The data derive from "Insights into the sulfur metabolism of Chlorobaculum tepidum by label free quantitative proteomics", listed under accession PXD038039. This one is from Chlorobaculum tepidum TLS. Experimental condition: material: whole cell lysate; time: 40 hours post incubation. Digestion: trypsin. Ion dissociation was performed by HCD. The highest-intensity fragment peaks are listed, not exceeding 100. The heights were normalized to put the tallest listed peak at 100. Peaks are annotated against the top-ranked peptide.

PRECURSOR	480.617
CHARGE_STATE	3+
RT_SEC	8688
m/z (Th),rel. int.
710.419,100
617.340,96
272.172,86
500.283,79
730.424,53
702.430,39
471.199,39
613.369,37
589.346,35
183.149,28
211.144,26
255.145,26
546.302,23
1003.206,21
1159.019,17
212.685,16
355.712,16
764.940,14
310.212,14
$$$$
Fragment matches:
y2 +PR 272.17
y4 +VE 500.28
y5 +L 613.37
y6 +P 710.42
y6(2+) 355.71
b4 546.30
b5 +A 617.34
b6 +L 730.42
y2-NH3 255.15
a5 589.35
a6 702.43
int. LP-CO 183.15
int. LP 211.14
int. PLV 310.21
Assignment: LREFALPLVEPR
Confidence: 0.99
PTMs: none | Elemental formula: C67H110N18O17 | Theoretical neutral mass: 1438.8296 Da | Bonds covered: 6 of 11 | Protein match: Methylated-DNA--protein-cysteine methyltransferase (ogt, Q8KCW8) | Taxon: Chlorobaculum tepidum | Neutral mass: 1438.829 Da | Residues whose order the peaks leave open: L1-F4, V9-E10, P11-R12